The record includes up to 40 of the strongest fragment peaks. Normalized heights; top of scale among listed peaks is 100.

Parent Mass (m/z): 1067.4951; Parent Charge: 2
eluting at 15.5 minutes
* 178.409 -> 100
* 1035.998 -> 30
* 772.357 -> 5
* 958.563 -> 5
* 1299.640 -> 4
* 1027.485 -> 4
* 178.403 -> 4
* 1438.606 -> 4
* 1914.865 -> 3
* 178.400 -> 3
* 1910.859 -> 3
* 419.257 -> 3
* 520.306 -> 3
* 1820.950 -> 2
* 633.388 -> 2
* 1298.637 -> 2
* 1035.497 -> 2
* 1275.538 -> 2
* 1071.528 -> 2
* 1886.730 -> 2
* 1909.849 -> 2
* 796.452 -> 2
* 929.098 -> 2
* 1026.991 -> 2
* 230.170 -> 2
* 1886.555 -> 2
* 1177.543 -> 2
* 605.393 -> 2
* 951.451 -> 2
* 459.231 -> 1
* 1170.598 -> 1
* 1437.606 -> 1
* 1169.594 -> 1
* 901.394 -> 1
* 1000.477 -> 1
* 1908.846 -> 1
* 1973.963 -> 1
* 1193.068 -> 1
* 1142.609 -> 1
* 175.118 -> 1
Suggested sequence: [+304.2071]-NTIYC[+57.0215]NVEPSESNM[+15.9949]R
ID confidence: 90%
Modified residues: a TMTpro tag on the N-terminus, carbamidomethylation on C5 and oxidation on M14
Theoretical neutral mass: 2132.9791 Da
Intensity explained: 13%
Bonds covered: 7 of 14
Protein match: Mediator of RNA polymerase II transcription subunit 12 (MED12, Q93074)
Neutral mass: 2132.976 Da
Order taken from the database: C5-V7, P9-M14
Marked peaks: y1+ 175.118; b1+ 419.257; y4-CH4SO+ 459.231; b2+ 520.306; a3+ 605.393; b3+ 633.388; y7-CH4SO+ 772.357; b4+ 796.452; p-CH4SO++ 1035.497; b7+ 1169.594; b7+ isotope 1170.598; b8+ 1298.637; y12-CH4SO+ 1437.606

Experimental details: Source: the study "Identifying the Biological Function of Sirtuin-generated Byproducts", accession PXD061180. Species of origin: Homo sapiens. Experimental condition: strain: HCT116; material: cell lysate; extract: soluble fraction after 48-58 °C heat gradient; multiplexed treatments: water control, O-acetyl-ADP-ribose, ADP-ribose, nicotinamide, NAD, AMP (1 mM each). Protease for the digest: trypsin. Run on Orbitrap Fusion Lumos, fragmented with HCD.